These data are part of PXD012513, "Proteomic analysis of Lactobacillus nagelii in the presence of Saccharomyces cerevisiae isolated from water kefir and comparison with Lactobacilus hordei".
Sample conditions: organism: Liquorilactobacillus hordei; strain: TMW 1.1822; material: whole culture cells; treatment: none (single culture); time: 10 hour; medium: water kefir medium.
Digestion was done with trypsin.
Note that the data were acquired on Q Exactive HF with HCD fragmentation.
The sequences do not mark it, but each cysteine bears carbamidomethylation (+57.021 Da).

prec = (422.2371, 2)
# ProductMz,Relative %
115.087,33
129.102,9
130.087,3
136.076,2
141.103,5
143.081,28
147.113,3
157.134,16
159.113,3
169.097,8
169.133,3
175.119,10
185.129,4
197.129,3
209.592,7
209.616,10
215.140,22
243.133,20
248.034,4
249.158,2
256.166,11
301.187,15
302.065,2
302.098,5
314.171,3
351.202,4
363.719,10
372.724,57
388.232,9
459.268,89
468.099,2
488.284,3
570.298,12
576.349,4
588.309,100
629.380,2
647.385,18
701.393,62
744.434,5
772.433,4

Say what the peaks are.
mz,ion
175.119,y1+
388.232,y3+
459.268,y4+
588.309,y5+
701.393,y6+
351.202,y6++
772.433,y7+
143.081,b2+
256.166,b3+
115.087,a2+
157.134,internal AL-CO
185.129,internal AL
215.140,internal LE-CO
243.133,internal LE
314.171,internal ALE

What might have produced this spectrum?
AALEANVR (very strong)